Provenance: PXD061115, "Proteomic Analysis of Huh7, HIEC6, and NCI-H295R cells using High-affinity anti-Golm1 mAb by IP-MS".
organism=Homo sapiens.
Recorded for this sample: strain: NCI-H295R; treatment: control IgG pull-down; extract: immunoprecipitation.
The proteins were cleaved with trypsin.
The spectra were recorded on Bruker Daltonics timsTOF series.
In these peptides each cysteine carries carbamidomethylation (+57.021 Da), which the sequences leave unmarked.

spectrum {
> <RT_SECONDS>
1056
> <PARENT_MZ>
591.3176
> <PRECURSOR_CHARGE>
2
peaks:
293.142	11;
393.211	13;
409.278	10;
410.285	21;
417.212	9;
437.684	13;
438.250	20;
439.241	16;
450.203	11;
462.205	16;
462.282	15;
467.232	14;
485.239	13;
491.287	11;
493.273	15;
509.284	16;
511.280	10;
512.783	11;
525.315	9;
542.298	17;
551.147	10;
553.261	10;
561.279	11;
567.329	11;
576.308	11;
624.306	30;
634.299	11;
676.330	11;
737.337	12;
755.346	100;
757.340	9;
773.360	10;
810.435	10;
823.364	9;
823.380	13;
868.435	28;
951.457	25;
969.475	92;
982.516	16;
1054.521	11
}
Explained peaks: y4+ (438.250) | y5+ +A (509.284) | y6+ +D (624.306) | y7+ +M (755.346) | y8+ +L (868.435) | y9+ +T (969.475) | y9++ (485.239) | y7-H2O+ (737.337) | y9-H2O+ (951.457) | b4-H2O+ (409.278)
Top hit: VITLMDAPGHK 99%
Mods: none | Monoisotopic mass: 1180.6274 Da | Intensity explained: 49% | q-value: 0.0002 | Organism: Homo sapiens | Observed mass: 1180.621 Da | Residues the ladder does not order: V1-I2, P8-K11